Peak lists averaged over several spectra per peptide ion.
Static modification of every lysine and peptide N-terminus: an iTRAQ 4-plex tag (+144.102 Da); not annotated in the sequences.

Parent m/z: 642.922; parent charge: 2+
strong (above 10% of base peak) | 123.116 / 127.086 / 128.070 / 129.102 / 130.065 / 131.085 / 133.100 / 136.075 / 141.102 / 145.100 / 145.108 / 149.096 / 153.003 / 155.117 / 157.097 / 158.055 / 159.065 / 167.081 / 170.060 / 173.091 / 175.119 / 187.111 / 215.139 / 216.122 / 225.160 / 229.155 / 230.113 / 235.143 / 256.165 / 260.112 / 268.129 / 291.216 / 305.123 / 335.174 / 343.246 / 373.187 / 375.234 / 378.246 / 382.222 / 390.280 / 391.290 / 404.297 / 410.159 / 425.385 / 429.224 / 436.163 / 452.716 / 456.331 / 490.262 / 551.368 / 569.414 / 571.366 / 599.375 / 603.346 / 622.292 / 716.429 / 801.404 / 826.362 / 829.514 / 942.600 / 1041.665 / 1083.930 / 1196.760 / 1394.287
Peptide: VVILLIDSLR (confident, 99%)
Formula: C57[13C]3H109N14[15N]O15
Theoretical neutral mass: 1283.8299 Da
Matched intensity: 22%
Cleavages seen: 8 of 9
Marked peaks:
mz,ion
829.51,y7+
375.23,y3+
942.60,y8+
456.33,b3+
603.35,y5+
1041.67,y9+
716.43,y6+
145.11,intact tag
343.25,b2+
569.41,b4+
175.12,y1+
490.26,y4+

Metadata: Organism: Plasmodium falciparum. The fragmentation method was HCD.